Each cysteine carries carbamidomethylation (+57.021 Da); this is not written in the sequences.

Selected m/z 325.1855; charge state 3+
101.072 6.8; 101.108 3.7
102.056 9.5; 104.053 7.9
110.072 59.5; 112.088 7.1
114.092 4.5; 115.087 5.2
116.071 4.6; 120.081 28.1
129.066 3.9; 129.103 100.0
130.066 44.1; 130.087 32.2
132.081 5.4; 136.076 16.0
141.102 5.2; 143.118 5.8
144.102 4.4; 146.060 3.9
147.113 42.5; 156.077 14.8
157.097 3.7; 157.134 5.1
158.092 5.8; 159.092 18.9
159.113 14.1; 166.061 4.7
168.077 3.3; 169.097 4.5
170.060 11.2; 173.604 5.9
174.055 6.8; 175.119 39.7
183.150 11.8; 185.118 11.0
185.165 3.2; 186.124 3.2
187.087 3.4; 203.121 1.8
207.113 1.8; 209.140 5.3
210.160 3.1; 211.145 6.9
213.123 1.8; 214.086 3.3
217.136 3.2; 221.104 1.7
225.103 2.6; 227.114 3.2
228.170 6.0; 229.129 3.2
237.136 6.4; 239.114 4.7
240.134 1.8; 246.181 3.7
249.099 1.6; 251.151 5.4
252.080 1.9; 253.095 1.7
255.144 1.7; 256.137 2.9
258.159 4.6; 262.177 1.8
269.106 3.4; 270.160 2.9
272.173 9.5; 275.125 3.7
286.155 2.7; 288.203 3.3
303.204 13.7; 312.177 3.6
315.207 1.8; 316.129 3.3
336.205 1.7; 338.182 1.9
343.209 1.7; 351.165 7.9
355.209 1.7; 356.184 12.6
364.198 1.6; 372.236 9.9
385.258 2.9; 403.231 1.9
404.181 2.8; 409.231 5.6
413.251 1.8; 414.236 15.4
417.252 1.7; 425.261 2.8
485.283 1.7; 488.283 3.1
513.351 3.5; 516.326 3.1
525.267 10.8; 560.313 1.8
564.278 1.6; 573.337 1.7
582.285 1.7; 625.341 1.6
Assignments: 147.11 = y1 +K, 246.18 = y2 +V, 303.20 = y3 +G, 560.31 = y5 +EQ, 228.17 = b2 +KV, 129.10 = y1-H2O, 130.09 = y1-NH3, 413.25 = y4-H2O, 414.24 = y4-NH3, 210.16 = b2-H2O, 211.15 = b2-NH3, 101.11 = a1, 101.07 = immonium Q, 102.06 = immonium E, 159.09 = immonium W
Candidate: KVWEQGVK (confident, 98%)
Mods: none
Formula: C45H72N12O12
Calculated mass: 972.5393 Da
Precursor mass error: -4.7 ppm
Explained intensity: 33%
Backbone bonds with an ion: 5 of 7
From protein: 60s ribosomal protein (NCU08344, Q7RW15)
Location: 69-76
Taxon: Neurospora crassa

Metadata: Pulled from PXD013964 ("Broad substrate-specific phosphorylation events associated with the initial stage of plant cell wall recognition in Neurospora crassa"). Biological source: Neurospora crassa. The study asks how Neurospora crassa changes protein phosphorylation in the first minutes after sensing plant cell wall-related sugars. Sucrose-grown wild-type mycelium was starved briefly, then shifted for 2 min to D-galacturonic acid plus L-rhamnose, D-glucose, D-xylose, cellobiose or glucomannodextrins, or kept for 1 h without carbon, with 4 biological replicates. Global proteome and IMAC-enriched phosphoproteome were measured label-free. Experimental condition: strain: FGSC 2489; genotype: wild type; medium: Vogel's salts, pre-grown on 2% sucrose; treatment: D-galacturonic acid + L-rhamnose; dose: 1 mM each; time: 2 minute. Digest: trypsin. MS/MS acquired on Q Exactive.